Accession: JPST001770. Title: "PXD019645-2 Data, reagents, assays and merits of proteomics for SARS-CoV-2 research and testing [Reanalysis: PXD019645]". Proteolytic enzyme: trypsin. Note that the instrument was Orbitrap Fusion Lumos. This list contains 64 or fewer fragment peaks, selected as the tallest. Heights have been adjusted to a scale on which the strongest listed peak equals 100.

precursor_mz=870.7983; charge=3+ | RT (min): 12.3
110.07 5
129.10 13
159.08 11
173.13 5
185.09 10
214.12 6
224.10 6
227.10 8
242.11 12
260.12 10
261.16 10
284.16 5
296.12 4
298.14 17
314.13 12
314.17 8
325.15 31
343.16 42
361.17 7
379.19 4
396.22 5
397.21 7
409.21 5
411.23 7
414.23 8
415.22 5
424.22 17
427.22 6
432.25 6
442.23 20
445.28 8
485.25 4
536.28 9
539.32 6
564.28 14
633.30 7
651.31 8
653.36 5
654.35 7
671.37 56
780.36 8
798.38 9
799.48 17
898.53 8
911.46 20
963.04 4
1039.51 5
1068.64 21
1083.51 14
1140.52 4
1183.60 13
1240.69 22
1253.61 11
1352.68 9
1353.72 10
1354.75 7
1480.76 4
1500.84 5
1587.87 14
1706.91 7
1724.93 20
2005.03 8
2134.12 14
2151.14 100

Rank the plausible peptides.
TGTTVPESIHSFIGDGLVKPEALNK
P(correct): 0.99
Competing matches: -

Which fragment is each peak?
2151.14,y20
671.37,y6
343.16,b4-H2O
1240.69,y12
1068.64,y10
1724.93,y16
442.23,b5-H2O
298.14,internal PEA
2134.12,y20-NH3
1587.87,y15
564.28,internal PESIH
129.10,y1-H2O
242.11,b3-H2O
314.13,internal PES
159.08,b2
260.12,b3
261.16,y2
1352.68,b13-H2O
898.53,y8
314.17,internal EAL
445.28,y4
651.31,internal PESIHS
227.10,internal PE
654.35,y6-NH3
411.23,internal PEAL
1706.91,y16-H2O
361.17,b4
427.22,internal TVPE
110.07,immonium H
1500.84,y14
653.36,y6-H2O
296.12,internal PES-H2O
485.25,internal IHSF

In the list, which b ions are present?
b2, b3 and b4.

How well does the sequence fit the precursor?
Expected m/z 870.7973; deviation +1.1 ppm.

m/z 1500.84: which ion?
m/z 1500.84 = y14; the last 14 residues (FIGDGLVKPEALNK), charge 1+.

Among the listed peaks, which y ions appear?
y2, y4, y6, y8, y10, y12, y14, y15, y16 and y20.